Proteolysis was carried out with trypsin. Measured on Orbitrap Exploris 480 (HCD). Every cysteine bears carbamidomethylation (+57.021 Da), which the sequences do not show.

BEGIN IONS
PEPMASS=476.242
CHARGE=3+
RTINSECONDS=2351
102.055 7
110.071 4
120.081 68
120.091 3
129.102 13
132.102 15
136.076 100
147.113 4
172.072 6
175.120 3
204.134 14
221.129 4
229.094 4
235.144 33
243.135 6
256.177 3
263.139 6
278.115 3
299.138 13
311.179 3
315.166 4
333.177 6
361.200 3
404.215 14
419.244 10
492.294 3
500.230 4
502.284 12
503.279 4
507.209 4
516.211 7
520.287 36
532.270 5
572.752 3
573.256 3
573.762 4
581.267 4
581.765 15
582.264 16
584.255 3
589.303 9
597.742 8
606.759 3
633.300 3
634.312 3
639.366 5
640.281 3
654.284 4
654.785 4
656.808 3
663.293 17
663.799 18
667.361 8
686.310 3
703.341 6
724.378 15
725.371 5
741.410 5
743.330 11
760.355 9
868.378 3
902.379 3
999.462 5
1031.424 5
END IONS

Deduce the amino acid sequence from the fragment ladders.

Precursor: m/z 476.242; charge: 3+; neutral mass: 1425.704 Da.

y ions in order from the C-terminus, measured from water plus a proton (19.018):
y1 147.113: +128.095 = K
y2 204.134: +57.021 = G
y3 333.177: +129.043 = E
y4 404.215: +71.038 = A
y5 532.270: +128.055 = Q
y6 589.303: +57.033 = G
y7 703.341: +114.038 = N
y8 760.355: +57.014 = G
Last y ion to MH+: 666.36 = a gap (residues unknown)

Starting from a proton (1.007), the b series reads from the N-terminus:
b2 256.177: +255.170 = tentatively R + V, order unknown
b3 419.244: +163.067 = Y
b4 520.287: +101.043 = T
b5 667.361: +147.074 = F
b6 724.378: +57.017 = G

These steps get as far as <gap 255.170>YTFGNGQAEGK, leaving the gaps open.

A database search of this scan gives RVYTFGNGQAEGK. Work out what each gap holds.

255.170: RV, 255.170 by calculation
Calculated mass 1425.700 Da; observed 1425.704 Da.

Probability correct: 99%
Marked peaks: 102.055 -> E immonium, 120.081 -> b2-NH3^2+, 129.102 -> y1-H2O, 136.076 -> Y immonium, 147.113 -> y1, 172.072 -> int. GN, 204.134 -> y2, 229.094 -> int. GNG, 235.144 -> int. VY-CO, 256.177 -> b2, 263.139 -> int. VY, 315.166 -> y3-H2O, 333.177 -> y3, 404.215 -> y4, 419.244 -> b3, 492.294 -> a4, 502.284 -> b4-H2O, 520.287 -> b4, 532.270 -> y5, 589.303 -> y6, 639.366 -> a5, 667.361 -> b5, 686.310 -> y7-NH3, 703.341 -> y7, 724.378 -> b6, 743.330 -> y8-NH3, 760.355 -> y8